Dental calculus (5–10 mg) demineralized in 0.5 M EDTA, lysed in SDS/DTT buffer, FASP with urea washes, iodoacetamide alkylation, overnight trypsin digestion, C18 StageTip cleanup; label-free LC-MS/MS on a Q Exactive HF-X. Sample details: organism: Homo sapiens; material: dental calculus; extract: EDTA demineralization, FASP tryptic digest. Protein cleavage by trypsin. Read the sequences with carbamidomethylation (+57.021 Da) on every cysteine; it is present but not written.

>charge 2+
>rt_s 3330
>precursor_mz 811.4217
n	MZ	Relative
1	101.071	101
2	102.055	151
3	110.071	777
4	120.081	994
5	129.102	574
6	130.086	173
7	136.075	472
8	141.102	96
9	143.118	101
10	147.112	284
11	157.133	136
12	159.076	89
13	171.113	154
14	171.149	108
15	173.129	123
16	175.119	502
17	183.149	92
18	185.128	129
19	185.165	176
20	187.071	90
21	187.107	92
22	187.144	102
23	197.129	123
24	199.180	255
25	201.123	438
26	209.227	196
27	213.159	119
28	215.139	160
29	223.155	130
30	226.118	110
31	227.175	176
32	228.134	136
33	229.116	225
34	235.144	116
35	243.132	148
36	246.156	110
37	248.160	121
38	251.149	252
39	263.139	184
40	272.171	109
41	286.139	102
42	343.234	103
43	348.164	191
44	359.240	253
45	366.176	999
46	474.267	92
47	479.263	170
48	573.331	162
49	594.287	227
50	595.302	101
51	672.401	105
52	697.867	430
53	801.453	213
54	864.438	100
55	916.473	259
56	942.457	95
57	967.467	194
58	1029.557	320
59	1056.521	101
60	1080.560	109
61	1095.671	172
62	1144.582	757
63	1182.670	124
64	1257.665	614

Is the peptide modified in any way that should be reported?
Modifications to report: none.

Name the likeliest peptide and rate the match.
DLHLNLDEVVDIAR 90%

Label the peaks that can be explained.
175.12 y1; 246.16 y2; 359.24 y3; 474.27 y4; 573.33 y5; 672.40 y6; 801.45 y7; 916.47 y8; 1029.56 y9; 229.12 b2; 366.18 b3; 479.26 b4; 348.16 b3-H2O; 201.12 a2; 102.06 Imm-E; 110.07 Imm-H